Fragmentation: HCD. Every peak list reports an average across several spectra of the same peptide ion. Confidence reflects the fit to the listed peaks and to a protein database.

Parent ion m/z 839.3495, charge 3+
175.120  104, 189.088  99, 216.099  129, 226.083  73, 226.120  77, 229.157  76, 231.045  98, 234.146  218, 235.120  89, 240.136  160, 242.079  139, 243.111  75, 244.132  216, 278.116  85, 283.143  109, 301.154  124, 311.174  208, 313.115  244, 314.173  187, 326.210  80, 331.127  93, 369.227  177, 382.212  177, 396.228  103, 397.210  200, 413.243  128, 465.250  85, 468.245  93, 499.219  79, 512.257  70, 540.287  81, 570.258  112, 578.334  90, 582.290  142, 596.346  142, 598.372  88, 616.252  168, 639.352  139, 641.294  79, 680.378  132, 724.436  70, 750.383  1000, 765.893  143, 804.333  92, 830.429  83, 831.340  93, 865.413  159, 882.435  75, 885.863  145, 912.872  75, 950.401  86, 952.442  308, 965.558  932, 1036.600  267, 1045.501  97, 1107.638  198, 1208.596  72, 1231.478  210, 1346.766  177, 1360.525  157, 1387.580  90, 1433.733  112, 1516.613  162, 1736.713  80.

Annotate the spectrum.
234.146 [y2 +SK]; 397.210 [y3 +Y]; 468.245 [y4 +A]; 582.290 [y5 +N]; 750.383 [y7 +PA]; 865.413 [y8 +D]; 952.442 [y9 +S]; 1360.525 [y10 +C[+305.0682]]; 1516.613 [y12 +GV]; 1736.713 [y14 +GY]; 189.088 [b2 +TS]; 831.340 [y13-H2O^2]; 278.116 [GYG internal]; 283.143 [PAN internal]; 301.154 [NSV internal]

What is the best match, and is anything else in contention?
1) TSQNSVYGYGVC[+305.0682]SDPANAYSK	very strong, 99%

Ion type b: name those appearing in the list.
b2.

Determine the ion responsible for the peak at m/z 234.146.
Identity of m/z 234.146: y2 - the last 2 residues (SK), charge 1+.

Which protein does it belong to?
Ferrichrome outer membrane transporter/phage receptor (fhuA, P06971), residues 340 to 360.